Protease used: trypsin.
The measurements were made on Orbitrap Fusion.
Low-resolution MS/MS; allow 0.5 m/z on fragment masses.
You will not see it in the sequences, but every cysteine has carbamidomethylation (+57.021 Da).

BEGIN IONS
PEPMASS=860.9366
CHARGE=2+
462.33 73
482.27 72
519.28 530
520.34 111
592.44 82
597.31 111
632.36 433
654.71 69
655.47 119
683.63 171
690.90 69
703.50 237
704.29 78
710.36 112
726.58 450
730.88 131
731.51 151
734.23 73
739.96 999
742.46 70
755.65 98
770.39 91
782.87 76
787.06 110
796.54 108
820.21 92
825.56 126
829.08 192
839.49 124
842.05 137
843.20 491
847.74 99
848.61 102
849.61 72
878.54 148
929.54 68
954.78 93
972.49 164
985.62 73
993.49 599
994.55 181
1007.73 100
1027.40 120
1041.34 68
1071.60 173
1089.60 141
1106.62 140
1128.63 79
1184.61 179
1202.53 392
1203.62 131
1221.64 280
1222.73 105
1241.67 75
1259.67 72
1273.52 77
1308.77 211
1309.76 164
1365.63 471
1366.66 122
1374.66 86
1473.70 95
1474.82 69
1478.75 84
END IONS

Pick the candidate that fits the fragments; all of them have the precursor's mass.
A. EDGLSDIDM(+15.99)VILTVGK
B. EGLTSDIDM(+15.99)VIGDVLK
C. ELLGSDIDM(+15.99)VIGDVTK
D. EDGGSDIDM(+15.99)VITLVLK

ELLGSDIDM(+15.99)VIGDVTK, labeled C.

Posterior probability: 0.99
Fragment ions:
- 462.33: y4
- 482.27: b5-H2O
- 519.28: y5
- 520.34: y5 iso1
- 597.31: b6-H2O
- 632.36: y6
- 654.71: y12 2+
- 683.63: y13 2+
- 710.36: b7-H2O
- 731.51: y7
- 739.96: y14 2+
- 796.54: y15 2+
- 878.54: y8
- 972.49: b9-H2O
- 993.49: y9
- 994.55: y9 iso1
- 1071.60: b10-H2O
- 1089.60: b10 or y10-NH3
- 1106.62: y10
- 1184.61: b11-H2O
- 1202.53: b11
- 1221.64: y11
- 1222.73: y11 iso1
- 1241.67: b12-H2O
- 1259.67: b12
- 1308.77: y12
- 1309.76: y12 iso1
- 1365.63: y13
- 1366.66: y13 iso1
- 1374.66: b13
- 1473.70: b14
- 1474.82: b14 iso1
- 1478.75: y14